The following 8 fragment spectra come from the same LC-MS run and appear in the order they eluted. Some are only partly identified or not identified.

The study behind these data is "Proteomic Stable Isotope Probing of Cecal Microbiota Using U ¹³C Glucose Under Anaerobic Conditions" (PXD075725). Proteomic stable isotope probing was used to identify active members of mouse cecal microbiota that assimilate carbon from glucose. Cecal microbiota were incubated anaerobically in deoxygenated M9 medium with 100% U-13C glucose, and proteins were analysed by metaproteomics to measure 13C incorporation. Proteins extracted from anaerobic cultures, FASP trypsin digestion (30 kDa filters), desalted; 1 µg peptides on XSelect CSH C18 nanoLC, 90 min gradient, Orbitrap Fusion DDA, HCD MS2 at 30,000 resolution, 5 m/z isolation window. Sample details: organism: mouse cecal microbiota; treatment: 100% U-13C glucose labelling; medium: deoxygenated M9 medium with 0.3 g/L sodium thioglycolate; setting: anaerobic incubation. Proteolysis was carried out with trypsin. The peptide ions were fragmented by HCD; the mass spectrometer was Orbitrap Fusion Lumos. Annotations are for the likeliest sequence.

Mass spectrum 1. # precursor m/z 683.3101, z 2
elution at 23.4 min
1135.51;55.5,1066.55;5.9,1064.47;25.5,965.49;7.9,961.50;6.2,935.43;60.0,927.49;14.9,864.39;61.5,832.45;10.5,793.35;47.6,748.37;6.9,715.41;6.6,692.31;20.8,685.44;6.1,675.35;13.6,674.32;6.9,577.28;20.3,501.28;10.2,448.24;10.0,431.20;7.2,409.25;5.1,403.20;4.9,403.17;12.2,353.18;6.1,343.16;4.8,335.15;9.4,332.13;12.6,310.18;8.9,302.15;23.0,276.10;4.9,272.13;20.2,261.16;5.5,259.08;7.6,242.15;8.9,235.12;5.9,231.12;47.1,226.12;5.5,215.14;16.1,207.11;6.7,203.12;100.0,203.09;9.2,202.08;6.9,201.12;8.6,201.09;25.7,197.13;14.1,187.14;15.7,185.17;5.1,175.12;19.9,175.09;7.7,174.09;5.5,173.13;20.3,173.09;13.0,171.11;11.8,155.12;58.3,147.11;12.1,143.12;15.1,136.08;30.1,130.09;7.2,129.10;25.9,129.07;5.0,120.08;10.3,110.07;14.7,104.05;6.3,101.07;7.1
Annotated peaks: -
Rank 1: none found
Measured neutral mass: 1364.606 Da

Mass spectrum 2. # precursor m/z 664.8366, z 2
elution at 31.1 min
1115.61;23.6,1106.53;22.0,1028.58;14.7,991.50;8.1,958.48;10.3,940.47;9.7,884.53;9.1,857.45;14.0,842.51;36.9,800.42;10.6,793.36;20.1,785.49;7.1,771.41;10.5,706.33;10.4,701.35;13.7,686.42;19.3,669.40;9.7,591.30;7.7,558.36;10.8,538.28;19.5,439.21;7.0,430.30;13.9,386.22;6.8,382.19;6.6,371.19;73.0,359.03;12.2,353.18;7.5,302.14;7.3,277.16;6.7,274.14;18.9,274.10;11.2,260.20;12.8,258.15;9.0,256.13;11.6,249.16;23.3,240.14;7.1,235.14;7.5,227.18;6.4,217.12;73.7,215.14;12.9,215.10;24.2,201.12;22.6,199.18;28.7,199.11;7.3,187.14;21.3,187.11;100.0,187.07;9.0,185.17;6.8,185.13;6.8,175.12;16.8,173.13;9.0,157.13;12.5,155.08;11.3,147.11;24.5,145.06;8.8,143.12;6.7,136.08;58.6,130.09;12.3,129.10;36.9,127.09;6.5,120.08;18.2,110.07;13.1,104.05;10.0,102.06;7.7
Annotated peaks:
217.12  y2
274.14  y3
371.19  y4
382.19  b3
439.21  b4
538.28  b5
701.35  b6
800.42  b7
958.48  b9
102.06  y1-H2O
199.11  y2-H2O
256.13  y3-H2O
353.18  y4-H2O
940.47  b9-H2O
240.14  int VGT-H2O
258.15  int VGT
104.05  imm. M
110.07  imm. H
136.08  imm. Y
Rank 1: LMHGVYVGTPGPT
Confidence: secure, 99%
Calculated monoisotopic mass: 1327.6595 Da
Precursor error: -0.6 ppm
Backbone bonds with an ion: 8 of 12
Measured neutral mass: 1327.659 Da
Order not fixed by the main ion series: L1-H3, G8-T9, P12-T13

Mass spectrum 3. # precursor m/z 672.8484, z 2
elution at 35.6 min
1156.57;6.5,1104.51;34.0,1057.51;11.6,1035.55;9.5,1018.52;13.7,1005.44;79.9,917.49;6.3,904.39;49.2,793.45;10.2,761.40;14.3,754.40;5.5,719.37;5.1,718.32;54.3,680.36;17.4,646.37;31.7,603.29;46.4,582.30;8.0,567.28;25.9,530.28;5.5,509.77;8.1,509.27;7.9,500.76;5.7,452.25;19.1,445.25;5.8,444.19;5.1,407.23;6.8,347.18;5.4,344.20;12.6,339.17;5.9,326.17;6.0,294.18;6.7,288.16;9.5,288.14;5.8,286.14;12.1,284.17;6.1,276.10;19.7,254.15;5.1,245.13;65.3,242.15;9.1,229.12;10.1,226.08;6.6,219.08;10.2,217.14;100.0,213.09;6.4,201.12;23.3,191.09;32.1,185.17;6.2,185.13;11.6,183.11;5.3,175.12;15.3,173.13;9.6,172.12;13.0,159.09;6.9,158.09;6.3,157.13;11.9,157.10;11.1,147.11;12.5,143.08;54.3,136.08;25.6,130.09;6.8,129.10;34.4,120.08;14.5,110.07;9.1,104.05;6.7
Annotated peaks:
175.12  y1
646.37  y6
761.40  y7
917.49  y9
185.13  b2
158.09  y1-NH3
567.28  b6-NH3
157.13  a2
120.08  imm. F
Rank 1: IAENGVDPVFGAR
Confidence: favoured, 80%
Measured neutral mass: 1343.682 Da

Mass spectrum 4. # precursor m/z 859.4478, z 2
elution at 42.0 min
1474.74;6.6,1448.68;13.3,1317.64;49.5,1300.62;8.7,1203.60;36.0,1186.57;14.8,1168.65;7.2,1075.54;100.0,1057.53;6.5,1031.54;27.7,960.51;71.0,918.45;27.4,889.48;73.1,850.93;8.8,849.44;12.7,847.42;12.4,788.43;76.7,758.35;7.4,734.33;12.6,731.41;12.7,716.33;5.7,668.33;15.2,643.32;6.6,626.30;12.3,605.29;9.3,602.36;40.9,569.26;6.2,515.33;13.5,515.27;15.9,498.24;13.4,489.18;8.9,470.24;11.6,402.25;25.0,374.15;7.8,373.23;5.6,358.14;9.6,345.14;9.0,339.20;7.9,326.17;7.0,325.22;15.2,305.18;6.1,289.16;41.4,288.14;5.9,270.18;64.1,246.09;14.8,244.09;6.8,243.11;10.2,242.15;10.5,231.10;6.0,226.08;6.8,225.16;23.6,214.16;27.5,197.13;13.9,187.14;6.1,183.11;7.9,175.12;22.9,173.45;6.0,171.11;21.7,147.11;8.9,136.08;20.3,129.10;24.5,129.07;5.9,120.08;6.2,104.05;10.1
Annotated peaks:
147.11  y1
305.18  y3
605.29  y6
734.33  y7
847.42  y8
918.45  y9
1031.54  y10
1474.74  y14
242.15  b2
129.10  y1-H2O
326.17  b3-NH3
569.26  b5-NH3
668.33  b6-NH3
214.16  a2
849.44  prec-H2O^2
Rank 1: QITENVIAIENADSAK via the M+2 peak
Confidence: secure, 99%
Calculated monoisotopic mass: 1714.8737 Da
Backbone bonds with an ion: 8 of 15
Measured neutral mass: 1716.881 Da (M+2 peak)
Order not fixed by the main ion series: Q1-I2, T3-V6, N11-D13, S14-A15

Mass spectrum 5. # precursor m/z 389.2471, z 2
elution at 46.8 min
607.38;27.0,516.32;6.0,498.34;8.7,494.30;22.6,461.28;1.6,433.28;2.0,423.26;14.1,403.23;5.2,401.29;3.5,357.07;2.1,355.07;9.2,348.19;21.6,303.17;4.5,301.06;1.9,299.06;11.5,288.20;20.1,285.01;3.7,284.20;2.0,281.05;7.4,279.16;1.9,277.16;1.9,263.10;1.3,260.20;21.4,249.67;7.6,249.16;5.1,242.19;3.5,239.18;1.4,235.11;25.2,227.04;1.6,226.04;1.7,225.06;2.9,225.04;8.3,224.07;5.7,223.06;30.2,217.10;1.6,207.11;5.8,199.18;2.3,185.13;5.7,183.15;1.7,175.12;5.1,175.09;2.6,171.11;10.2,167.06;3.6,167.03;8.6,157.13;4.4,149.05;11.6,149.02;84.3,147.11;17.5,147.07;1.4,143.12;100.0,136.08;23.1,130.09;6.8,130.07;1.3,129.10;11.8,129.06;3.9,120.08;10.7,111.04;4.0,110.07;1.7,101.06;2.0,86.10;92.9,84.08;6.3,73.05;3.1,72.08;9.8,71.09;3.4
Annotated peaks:
147.11  y1
260.20  y2
494.30  y4
607.38  y5
171.11  b2
284.20  b3
129.10  y1-H2O
130.09  y1-NH3
242.19  y2-H2O
143.12  a2
157.13  int AI-CO
185.13  int AI
207.11  int YA-CO
235.11  int YA
249.16  int LY-CO
277.16  int LY
348.19  int LYA
461.28  int LYAI
84.08  imm. K-NH3
86.10  imm. L/I
136.08  imm. Y
Rank 1: LGLYAIK
Confidence: outside chance, 35%
Measured neutral mass: 776.480 Da

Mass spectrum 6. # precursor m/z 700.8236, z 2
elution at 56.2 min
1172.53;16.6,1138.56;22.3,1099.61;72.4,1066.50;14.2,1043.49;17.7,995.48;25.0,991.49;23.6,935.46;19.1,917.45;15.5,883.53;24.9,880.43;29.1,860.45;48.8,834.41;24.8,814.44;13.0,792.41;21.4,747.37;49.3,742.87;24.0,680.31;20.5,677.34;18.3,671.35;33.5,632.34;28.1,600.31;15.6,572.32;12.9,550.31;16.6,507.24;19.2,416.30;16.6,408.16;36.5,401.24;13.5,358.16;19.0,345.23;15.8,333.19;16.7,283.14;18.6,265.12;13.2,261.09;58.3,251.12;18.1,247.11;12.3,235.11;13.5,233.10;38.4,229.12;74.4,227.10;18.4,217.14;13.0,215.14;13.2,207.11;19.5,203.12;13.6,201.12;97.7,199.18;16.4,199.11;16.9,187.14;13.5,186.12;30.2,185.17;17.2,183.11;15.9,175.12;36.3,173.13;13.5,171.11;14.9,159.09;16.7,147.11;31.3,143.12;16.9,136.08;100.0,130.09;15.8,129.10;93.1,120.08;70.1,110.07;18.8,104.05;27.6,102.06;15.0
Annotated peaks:
175.12  y1
345.23  y3
632.34  y6
747.37  y7
860.45  y8
991.49  y9
1138.56  y10
261.09  b2
408.16  b3
233.10  a2
102.06  imm. E
104.05  imm. M
120.08  imm. F
Rank 1: MEFMLDTADVAR via the M+2 peak
Confidence: secure, 99%
Calculated monoisotopic mass: 1397.6319 Da
Backbone bonds with an ion: 7 of 11
Measured neutral mass: 1399.633 Da (M+2 peak)
Order not fixed by the main ion series: M1-E2, T7-D9, V10-A11

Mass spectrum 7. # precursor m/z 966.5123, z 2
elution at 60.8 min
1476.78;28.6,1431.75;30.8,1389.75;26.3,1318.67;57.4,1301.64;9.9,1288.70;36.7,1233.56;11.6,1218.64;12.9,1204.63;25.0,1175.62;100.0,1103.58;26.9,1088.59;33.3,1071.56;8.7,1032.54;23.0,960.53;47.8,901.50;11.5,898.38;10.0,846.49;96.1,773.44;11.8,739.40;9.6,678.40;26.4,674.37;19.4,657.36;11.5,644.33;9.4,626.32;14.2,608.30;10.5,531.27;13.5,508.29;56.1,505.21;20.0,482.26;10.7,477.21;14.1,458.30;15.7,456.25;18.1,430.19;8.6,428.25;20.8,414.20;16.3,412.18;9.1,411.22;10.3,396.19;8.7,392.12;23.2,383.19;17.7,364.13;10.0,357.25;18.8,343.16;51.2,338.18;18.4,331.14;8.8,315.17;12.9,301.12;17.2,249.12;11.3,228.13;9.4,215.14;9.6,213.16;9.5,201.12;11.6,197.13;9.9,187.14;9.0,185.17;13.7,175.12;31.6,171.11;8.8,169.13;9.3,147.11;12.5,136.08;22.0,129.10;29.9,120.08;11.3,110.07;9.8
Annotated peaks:
175.12  y1
338.18  y2
508.29  y4
678.40  y6
846.49  y8
960.53  y9
1088.59  y10
1175.62  y11
1288.70  y12
1389.75  y13
1476.78  y14
171.11  b2
228.13  b3
343.16  b4
456.25  b5
644.33  b7
1071.56  y10-NH3
626.32  b7-H2O
739.40  b8-H2O
315.17  a4
428.25  a5
187.14  int TL-CO
197.13  int TL-H2O
201.12  int LS
215.14  int TL
136.08  imm. Y
Rank 1: LGGDLSTLSQNPAGIGIYR
Confidence: secure, 99%
Calculated monoisotopic mass: 1931.0112 Da
Precursor error: -0.6 ppm
Backbone bonds with an ion: 14 of 18
Measured neutral mass: 1931.010 Da
Order not fixed by the main ion series: L1-G2, P12-A13, G14-I15, G16-I17

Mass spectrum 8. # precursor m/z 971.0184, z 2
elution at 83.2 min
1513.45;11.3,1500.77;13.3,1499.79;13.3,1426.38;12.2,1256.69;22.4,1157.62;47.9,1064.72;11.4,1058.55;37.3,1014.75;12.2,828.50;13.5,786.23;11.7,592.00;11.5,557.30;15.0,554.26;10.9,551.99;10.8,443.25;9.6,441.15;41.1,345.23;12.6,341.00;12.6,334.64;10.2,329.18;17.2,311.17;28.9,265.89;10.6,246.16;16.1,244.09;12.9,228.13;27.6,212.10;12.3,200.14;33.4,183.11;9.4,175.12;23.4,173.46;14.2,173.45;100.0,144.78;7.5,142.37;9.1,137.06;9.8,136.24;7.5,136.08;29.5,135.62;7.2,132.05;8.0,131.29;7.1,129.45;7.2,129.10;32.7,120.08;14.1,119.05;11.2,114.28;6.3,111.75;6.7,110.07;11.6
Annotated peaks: -
Rank 1: unassigned
Measured neutral mass: 1940.022 Da